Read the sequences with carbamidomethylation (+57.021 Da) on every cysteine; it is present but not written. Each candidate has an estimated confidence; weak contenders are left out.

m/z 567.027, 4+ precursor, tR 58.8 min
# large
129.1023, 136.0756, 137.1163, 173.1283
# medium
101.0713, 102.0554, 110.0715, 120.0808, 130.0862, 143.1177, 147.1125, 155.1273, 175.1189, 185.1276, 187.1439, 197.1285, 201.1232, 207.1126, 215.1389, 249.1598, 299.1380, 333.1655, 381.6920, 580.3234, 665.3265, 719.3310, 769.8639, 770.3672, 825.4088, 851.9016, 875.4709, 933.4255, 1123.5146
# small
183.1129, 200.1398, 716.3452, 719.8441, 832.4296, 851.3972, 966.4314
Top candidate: SISLYYTGEKGQN(deam)QDYRGGK [possible, 40%] or SISLYYTGEKGQ(deam)NQDYRGGK [unlikely, 25%] or SISLYYTGEKGQNQ(deam)DYRGGK [unlikely, 20%]
Positional isomers that this scan does not fully resolve.
Protein match: Nucleolin (NCL, P19338)
Ion assignments, assuming the first: 101.07 is immonium Q, 102.06 is immonium E, 129.10 is y1-H2O, 130.09 is y1-NH3, 136.08 is immonium Y, 147.11 is y1, 173.13 is a2, 183.11 is b2-H2O, 201.12 is b2, 580.32 is y5, 719.33 is y13 2+, 769.86 is y14 2+, 770.37 is y14 2+ isotope, 851.40 is y15 2+, 851.90 is y15 2+ isotope, 1123.51 is y10

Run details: The sample material stems from Homo sapiens. Recorded for this sample: material: breast tumour tissue (FFPE) spiked with super-SILAC mix. The enzyme used for digestion was trypsin. Fragmentation was done with HCD.